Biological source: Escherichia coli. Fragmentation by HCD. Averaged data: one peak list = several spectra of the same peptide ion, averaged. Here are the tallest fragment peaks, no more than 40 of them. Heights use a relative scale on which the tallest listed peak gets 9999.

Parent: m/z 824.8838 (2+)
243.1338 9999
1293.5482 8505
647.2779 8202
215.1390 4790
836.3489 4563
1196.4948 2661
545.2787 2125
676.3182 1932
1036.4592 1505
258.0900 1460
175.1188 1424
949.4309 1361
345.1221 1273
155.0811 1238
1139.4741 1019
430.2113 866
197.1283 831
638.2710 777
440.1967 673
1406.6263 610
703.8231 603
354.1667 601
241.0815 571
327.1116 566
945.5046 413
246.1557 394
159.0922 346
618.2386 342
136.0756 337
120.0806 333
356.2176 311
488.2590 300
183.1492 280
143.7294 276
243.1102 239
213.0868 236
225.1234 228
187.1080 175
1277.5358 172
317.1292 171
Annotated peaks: 175.1188 = y1, 246.1557 = y2, 488.2590 = y4, 545.2787 = y5, 676.3182 = y6, 836.3489 = y7, 949.4309 = y8, 1036.4592 = y9, 1139.4741 = y10, 1196.4948 = y11, 1293.5482 = y12, 647.2779 = y12^2, 1406.6263 = y13, 703.8231 = y13^2, 243.1338 = b2, 356.2176 = b3, 638.2710 = y12-18^2, 225.1234 = b2-18, 215.1390 = a2, 155.0811 = internal-PG, 243.1102 = internal-NQ, 258.0900 = internal-PGC, 345.1221 = internal-PGCS, 618.2386 = internal-PGCSLC[Carbamidomethyl]
Peptide matches: {"IEIPGCSLC[Carbamidomethyl]MGNQAR": "99%"}
Theoretical neutral mass: 1647.7531 Da
Backbone bonds with an ion: 12 of 14
Protein match: Aconitate hydratase B (acnB, P36683)
Position in protein: 764-778
Order not shown by the fragments: I1-E2, N12-Q13